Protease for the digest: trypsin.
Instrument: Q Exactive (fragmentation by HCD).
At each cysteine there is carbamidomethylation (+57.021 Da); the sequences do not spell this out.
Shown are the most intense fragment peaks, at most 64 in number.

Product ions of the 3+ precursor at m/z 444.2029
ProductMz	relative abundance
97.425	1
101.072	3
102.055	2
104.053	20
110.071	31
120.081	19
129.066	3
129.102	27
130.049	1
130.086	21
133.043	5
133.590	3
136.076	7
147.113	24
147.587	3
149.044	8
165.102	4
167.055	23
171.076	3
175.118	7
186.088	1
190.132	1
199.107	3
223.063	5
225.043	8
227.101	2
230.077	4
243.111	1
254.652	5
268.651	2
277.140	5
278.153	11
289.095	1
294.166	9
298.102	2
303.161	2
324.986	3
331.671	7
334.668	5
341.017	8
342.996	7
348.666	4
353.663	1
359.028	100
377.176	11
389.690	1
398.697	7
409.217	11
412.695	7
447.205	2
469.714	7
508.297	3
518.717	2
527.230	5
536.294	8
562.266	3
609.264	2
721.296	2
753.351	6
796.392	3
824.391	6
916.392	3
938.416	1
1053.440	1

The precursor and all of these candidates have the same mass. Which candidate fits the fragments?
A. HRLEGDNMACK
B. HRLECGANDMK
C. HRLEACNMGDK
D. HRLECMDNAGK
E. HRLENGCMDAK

Answer: B
Match counts for b and y ions: 5 for A, 15 for B, 5 for C, 6 for D and 5 for E.

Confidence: 0.99
Assignments: E immonium 102.055 | M immonium 104.053 | H immonium 110.071 | y1-H2O 129.102 | y1-NH3 130.086 | C(cam) immonium 133.043 | y1 147.113 | b2 2+ 147.587 | int GAN 243.111 | b4 2+ 268.651 | b2-NH3 277.140 | y2 278.153 | int CGA 289.095 | b2 294.166 | b5 2+ 348.666 | b6 2+ 377.176 | b7 2+ 412.695 | b8 2+ 469.714 | a4 508.297 | b9-NH3 2+ 518.717 | b9 2+ 527.230 | b4 536.294 | b6 753.351 | a7 796.392 | b7 824.391 | b8 938.416 | b9 1053.440